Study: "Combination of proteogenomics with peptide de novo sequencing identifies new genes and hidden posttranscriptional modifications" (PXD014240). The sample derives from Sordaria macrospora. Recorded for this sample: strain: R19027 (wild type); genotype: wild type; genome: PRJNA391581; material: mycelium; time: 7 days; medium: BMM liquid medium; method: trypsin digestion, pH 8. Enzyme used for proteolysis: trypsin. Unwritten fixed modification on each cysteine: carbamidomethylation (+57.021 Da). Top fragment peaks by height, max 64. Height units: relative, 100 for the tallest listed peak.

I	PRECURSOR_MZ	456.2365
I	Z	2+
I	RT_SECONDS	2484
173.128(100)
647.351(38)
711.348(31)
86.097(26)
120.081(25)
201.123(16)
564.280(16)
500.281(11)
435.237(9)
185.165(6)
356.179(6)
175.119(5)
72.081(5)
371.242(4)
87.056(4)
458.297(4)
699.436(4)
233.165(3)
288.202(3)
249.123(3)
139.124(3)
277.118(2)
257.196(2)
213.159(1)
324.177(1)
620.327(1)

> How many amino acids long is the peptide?
Length: 7 residues.

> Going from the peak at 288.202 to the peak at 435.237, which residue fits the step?
For a gap of 147.035, the match is methionine (M) with oxidation, with residue mass 147.035.

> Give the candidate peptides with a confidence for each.
SLFEM[Oxidation]IR
Confidence: 99%

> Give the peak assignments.
86.10 (immonium L/I); 120.08 (immonium F); 173.13 (a2); 175.12 (y1); 201.12 (b2); 249.12 (int(FE-CO)); 277.12 (int(FE)); 288.20 (y2); 324.18 (y5-CH4SO²⁺); 356.18 (y5²⁺); 371.24 (y3-CH4SO); 435.24 (y3); 500.28 (y4-CH4SO); 564.28 (y4); 647.35 (y5-CH4SO); 711.35 (y5)

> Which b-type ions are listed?
b2.

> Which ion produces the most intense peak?
Ion: a2. m/z: 173.128. Corresponds to the first 2 residues (SL), charge 1+, minus CO.

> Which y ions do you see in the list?
y1, y2, y3, y4 and y5.